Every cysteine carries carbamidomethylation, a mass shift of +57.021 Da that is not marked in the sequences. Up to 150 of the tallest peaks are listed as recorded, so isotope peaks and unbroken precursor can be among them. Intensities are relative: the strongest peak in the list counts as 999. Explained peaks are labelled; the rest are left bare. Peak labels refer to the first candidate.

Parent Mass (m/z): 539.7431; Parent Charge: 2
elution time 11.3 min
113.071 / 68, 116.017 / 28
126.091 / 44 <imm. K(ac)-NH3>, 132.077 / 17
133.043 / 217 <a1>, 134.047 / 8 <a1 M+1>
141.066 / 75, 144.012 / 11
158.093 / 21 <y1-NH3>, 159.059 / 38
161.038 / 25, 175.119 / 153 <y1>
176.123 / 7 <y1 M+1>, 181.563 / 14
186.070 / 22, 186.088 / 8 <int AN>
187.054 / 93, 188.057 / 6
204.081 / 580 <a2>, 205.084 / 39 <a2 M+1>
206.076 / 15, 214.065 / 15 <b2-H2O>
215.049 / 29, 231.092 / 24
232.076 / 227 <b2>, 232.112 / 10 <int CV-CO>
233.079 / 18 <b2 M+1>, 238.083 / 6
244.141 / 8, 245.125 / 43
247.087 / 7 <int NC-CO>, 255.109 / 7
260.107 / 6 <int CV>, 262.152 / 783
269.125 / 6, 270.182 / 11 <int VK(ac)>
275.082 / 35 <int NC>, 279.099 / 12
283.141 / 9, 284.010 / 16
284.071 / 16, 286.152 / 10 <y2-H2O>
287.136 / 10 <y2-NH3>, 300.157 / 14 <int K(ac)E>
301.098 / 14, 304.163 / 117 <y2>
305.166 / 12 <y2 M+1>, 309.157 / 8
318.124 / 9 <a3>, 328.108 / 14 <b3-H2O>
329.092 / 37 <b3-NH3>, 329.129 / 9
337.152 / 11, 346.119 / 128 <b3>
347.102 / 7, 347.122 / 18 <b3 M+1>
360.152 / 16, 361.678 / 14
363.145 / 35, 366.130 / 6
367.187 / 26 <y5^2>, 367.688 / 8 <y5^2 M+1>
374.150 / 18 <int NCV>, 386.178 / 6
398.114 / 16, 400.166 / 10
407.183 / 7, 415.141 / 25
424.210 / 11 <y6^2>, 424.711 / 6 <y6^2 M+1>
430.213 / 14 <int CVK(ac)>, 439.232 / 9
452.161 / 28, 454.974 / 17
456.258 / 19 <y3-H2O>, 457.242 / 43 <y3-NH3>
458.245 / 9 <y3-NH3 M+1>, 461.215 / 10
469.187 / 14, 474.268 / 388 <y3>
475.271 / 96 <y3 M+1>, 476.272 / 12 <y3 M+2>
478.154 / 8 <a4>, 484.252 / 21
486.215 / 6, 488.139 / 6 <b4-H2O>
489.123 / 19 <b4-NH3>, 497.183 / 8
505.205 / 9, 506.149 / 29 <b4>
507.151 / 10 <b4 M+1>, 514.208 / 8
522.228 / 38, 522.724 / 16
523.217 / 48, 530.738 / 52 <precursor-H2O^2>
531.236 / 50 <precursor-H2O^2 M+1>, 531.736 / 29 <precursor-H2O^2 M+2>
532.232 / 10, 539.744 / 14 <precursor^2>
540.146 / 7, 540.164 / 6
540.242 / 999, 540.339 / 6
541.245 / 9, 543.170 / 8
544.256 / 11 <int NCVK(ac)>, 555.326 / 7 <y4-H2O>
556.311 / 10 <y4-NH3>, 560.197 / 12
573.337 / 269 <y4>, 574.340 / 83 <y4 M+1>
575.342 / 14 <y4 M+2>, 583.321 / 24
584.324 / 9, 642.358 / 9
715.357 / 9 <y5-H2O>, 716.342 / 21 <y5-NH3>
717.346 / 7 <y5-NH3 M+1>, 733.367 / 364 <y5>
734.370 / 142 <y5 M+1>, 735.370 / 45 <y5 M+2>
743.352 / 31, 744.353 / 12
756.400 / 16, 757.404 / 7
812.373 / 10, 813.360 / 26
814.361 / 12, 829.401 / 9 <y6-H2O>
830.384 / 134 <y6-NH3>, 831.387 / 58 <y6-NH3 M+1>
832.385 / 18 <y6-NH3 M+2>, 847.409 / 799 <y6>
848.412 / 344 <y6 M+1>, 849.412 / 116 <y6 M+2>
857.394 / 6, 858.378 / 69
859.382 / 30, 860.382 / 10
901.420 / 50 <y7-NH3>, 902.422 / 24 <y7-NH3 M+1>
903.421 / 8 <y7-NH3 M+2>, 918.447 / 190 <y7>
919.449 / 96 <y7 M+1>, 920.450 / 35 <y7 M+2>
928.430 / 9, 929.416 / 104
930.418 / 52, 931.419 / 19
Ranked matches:
* CANCVK(ac)ER, 0.99
Molecular formula: C41H71N15O15S2
Monoisotopic mass: 1077.4695 Da
Precursor error: +1.9 ppm
Backbone bonds with an ion: 7 of 7
Observed mass: 1077.472 Da

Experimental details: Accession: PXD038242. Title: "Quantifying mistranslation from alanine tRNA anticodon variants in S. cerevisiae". The sample was obtained from Saccharomyces cerevisiae. Sample details: material: cells; medium: medium lacking leucine and uracil. Cleavage enzyme: trypsin. Instrument: Orbitrap Eclipse; fragmentation: HCD.